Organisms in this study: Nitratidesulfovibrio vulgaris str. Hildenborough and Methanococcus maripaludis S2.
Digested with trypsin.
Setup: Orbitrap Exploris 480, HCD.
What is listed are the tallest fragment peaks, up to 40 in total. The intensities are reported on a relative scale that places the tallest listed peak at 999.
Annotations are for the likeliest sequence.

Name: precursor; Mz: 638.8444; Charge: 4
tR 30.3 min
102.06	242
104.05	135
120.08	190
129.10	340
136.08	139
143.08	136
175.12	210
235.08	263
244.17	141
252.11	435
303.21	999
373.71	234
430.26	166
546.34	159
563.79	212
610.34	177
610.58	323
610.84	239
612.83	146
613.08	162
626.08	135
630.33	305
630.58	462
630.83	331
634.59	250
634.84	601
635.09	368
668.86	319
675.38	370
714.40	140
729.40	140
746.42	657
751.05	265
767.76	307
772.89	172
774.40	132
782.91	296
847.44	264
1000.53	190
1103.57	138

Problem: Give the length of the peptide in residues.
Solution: It has 21 residues.

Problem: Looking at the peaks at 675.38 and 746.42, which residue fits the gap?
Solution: Between the peaks lies a gap of 71.04, matching alanine (A), for which the residue mass is 71.04.

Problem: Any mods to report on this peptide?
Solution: No reportable modification.

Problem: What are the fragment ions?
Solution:
303.21	y2
746.42	y6
634.84	precursor-NH3++++ isotope
252.11	b2
675.38	y5
635.09	precursor-NH3++++ 2nd isotope
610.58	y20++++ isotope
668.86	b11++
767.76	y19+++
782.91	b13++
847.44	b14++
235.08	b2-NH3
634.59	precursor-NH3++++
102.06	immonium E
610.84	y20++++ 2nd isotope
373.71	y6++
563.79	b9++
175.12	y1
120.08	immonium F
610.34	y20++++
430.26	y7++
546.34	y4
729.40	y6-NH3
1103.57	y9
774.40	b13-NH3++

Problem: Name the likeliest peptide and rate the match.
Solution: NHDIIRFETPILDEIAEKDKR
Probability correct: 99%